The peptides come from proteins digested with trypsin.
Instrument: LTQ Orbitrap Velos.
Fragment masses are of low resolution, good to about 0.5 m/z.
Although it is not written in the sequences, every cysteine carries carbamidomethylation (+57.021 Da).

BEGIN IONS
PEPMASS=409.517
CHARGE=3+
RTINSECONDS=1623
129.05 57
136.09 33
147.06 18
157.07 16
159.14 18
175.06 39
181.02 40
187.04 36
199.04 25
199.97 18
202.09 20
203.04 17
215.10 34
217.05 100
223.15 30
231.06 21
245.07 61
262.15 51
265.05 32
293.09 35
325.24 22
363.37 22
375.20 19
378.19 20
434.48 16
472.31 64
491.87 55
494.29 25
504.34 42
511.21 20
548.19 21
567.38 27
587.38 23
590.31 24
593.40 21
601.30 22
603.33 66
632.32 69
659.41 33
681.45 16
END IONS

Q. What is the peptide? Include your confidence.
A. DEDEHEPISR
Chance of being right: 99%

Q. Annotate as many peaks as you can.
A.
  157.07 y1-H2O+
  175.06 y1+
  217.05 a2+
  245.07 b2+
  262.15 y2+
  375.20 y3+
  378.19 b6++
  434.48 y7++
  472.31 y4+
  491.87 y8++
  601.30 y5+

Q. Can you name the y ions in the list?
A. y1, y2, y3, y4, y5, y7 and y8.

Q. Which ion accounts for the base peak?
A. m/z 217.05, ion a2+, the first 2 residues (DE), charge 1+, minus CO.

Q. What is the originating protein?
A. DNA sliding clamp PCNA (PCNA, C9D8Q5), residues 206 to 215.